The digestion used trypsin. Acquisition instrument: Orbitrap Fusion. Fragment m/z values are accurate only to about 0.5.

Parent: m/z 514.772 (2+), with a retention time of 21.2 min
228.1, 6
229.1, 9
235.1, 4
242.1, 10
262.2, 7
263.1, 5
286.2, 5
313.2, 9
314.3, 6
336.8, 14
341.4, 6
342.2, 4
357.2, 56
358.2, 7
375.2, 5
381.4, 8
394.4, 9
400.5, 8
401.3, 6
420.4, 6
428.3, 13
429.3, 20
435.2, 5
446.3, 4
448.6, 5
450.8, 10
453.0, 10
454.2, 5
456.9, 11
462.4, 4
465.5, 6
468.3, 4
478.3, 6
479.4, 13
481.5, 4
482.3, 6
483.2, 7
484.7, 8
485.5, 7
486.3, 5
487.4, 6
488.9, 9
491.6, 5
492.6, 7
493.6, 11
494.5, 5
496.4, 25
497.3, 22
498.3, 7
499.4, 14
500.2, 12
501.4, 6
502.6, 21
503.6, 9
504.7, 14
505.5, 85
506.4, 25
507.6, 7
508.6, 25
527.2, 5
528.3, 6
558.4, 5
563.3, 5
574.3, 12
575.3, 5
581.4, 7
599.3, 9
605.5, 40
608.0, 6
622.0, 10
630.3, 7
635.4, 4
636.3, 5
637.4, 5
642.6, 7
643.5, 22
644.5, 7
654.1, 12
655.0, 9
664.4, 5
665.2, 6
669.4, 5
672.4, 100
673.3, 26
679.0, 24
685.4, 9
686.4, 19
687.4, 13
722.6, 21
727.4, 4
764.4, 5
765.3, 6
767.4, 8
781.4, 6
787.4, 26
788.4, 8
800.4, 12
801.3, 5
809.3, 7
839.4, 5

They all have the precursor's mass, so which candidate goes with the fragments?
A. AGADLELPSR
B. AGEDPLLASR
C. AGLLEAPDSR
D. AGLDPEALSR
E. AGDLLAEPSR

Selected: D, AGLDPEALSR. Count the b and y ions that match: 6 for A, 5 for B, 8 for C, 15 for D and 7 for E.

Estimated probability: 0.99
Fragment annotation: {"672.4": "y6", "505.5": "prec-H2O++", "357.2": "b4", "673.3": "y6 isotope", "787.4": "y7", "429.3": "y4-NH3", "336.8": "y6++", "479.4": "y9++", "428.3": "y4-H2O", "450.8": "y8++", "242.1": "b3", "394.4": "y7++", "788.4": "y7 isotope", "767.4": "b8", "262.2": "y2", "375.2": "y3", "636.3": "b7-H2O", "446.3": "y4"}